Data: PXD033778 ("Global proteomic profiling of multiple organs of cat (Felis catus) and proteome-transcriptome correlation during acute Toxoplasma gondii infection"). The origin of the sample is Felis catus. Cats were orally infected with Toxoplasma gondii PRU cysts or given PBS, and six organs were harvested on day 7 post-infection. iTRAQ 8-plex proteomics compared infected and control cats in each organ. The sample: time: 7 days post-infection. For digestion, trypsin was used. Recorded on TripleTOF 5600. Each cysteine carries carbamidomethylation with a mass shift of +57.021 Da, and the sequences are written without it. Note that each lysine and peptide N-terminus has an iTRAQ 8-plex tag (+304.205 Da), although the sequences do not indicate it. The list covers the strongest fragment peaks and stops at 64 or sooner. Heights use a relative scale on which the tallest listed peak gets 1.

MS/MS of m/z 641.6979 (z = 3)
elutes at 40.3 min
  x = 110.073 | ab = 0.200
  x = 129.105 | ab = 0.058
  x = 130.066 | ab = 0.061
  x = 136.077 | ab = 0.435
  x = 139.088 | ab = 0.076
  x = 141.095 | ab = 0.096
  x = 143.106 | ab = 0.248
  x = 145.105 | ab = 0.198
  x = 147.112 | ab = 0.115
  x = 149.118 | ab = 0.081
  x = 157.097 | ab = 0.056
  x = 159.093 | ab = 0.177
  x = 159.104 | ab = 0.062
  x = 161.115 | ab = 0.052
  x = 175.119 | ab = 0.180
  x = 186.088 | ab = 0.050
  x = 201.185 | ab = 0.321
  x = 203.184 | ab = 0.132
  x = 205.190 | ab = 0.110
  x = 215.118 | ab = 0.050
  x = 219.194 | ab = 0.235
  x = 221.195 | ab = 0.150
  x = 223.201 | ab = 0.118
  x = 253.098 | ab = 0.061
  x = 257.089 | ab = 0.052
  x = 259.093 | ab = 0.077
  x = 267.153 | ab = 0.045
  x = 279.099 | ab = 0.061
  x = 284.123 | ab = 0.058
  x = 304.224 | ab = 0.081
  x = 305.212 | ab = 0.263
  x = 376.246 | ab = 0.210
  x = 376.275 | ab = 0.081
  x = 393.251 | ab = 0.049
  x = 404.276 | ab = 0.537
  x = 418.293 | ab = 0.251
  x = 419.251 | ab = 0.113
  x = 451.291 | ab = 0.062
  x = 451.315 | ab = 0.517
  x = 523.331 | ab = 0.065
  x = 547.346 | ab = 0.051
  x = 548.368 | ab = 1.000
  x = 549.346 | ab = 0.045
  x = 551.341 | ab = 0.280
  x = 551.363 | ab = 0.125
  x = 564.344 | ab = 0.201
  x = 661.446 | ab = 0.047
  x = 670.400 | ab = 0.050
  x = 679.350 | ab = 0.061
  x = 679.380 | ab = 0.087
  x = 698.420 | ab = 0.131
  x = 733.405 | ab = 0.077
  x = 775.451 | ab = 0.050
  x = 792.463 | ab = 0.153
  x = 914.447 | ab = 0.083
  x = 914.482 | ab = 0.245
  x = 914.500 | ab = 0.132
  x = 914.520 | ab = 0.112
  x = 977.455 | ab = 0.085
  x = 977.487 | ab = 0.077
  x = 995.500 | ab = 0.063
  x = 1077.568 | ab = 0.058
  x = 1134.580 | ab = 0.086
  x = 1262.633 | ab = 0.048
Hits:
- VFFTDYGQIPK, probability 99%
Modifications: only the fixed ones
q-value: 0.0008
From protein: EGF-like domain-containing protein (LRP1, A0ABI7YCZ1)
Protein positions: 337-347
Precursor neutral mass: 1922.072 Da
Residues the ladder does not order: T4-D5
Ions assigned: 451.32 = y1, 548.37 = y2, 661.45 = y3, 404.28 = b1, 551.34 = b2, 698.42 = b3, 914.50 = b5, 1077.57 = b6, 1134.58 = b7, 1262.63 = b8, 136.08 = imm Y, 305.21 = intact tag